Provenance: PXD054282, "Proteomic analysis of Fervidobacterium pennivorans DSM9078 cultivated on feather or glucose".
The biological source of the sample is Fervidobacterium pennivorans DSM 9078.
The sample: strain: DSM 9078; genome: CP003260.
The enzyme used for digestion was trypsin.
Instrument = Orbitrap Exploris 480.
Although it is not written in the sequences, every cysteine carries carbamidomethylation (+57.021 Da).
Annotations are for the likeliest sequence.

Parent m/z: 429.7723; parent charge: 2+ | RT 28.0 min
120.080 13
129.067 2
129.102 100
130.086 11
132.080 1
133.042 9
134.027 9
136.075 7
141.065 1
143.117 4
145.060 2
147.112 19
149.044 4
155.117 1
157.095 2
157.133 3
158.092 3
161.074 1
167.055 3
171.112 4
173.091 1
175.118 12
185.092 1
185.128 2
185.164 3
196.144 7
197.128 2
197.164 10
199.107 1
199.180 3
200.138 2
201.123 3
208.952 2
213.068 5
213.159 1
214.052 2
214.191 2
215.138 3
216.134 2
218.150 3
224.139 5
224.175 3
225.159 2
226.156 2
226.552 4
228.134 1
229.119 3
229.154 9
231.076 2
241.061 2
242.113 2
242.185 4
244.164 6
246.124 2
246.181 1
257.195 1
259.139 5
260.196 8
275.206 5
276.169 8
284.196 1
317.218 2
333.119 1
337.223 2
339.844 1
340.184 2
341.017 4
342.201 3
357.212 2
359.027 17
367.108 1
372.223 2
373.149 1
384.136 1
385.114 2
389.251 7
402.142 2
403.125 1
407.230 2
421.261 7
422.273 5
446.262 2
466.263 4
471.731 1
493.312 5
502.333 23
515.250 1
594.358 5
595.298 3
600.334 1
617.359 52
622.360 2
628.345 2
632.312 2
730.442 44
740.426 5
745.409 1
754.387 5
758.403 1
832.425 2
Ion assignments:
| m/z | ion |
|---|---|
| 617.359 | y5+ |
| 730.442 | y6+ |
| 502.333 | y4+ |
| 175.118 | y1+ |
| 276.169 | y2+ |
| 421.261 | p-NH3++ |
| 389.251 | y3+ |
| 259.139 | y2-NH3+ |
| 242.185 | b2+ |
| 224.175 | b2-H2O+ |
| 342.201 | internal LDI |
| 158.092 | y1-NH3+ |
| 225.159 | b2-NH3+ |
| 357.212 | b3+ |
| 372.223 | y3-NH3+ |
| 340.184 | b3-NH3+ |
| 214.191 | a2+ |
| 600.334 | y5-NH3+ |
Sequences that fit: {"KLDIITR": "secure"}
Chemical formula: C38H71N11O11
Calculated mass: 857.5335 Da
Mass error: -4.0 ppm
Matched intensity: 32%
Backbone bonds with an ion: 6 of 6
From protein: DUF2194 domain-containing protein (Ferpe_0917, H9UBY5)
Species: Fervidobacterium pennivorans
Measured neutral mass: 857.530 Da